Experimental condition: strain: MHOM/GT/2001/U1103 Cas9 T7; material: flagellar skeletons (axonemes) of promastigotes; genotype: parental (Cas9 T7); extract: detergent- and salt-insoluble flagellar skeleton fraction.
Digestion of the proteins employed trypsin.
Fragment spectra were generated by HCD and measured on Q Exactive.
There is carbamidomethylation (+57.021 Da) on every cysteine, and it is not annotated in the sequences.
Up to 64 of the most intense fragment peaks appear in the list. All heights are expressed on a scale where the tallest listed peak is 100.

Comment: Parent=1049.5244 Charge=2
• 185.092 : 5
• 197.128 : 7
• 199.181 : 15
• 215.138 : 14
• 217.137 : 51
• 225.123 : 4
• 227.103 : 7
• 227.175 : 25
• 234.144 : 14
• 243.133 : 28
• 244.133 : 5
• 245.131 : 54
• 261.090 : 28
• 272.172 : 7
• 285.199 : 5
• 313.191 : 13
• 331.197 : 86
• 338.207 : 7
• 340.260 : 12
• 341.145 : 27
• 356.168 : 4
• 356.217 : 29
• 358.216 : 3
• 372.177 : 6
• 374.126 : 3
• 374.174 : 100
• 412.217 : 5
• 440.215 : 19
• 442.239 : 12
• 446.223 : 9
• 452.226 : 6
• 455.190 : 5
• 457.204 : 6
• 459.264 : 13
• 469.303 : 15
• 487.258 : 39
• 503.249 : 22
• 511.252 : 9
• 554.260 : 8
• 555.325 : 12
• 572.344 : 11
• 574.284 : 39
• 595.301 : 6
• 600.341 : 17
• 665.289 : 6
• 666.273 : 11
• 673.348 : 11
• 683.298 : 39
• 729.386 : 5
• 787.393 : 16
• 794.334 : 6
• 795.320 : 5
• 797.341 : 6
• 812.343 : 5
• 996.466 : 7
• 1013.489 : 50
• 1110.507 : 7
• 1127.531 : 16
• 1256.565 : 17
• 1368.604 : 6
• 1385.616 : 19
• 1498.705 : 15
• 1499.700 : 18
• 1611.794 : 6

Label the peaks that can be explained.
- b3, 374.174
- y3, 331.197
- b2, 245.131
- a2, 217.137
- y10, 1013.489
- b4, 487.258
- y6, 574.284
- ELL internal, 356.217
- EL internal, 243.133
- ME internal, 261.090
- ENP internal, 341.145
- LL internal, 227.175
- y5, 503.249
- y13, 1385.616
- PENV internal, 440.215
- y14 isotope, 1499.700
- b5, 600.341
- y12, 1256.565
- y8, 787.393
- y11, 1127.531
- ELLL internal, 469.303
- LL-CO internal, 199.181
- y14, 1498.705
- y2, 234.144
- EL-CO internal, 215.138
- a4, 459.264
- LLL internal, 340.260
- a5, 572.344
- y7, 673.348
- PENVA internal, 511.252
- y4, 446.223
- y10-NH3, 996.466
- ELL-H2O internal, 338.207
- PE internal, 227.103
- y11-NH3, 1110.507
- LEE internal, 372.177
- y15, 1611.794
- NPEN internal, 455.190
- PS internal, 185.092
- EL-H2O internal, 225.123

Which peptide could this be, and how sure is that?
LMELLLEENPENVAGDPSK (99%)

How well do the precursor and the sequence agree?
Using the theoretical m/z of 1049.5223, one obtains an error of +2.0 ppm.

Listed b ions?
b2, b3, b4 and b5.

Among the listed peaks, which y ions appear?
y2, y3, y4, y5, y6, y7, y8, y10, y11, y12, y13, y14 and y15.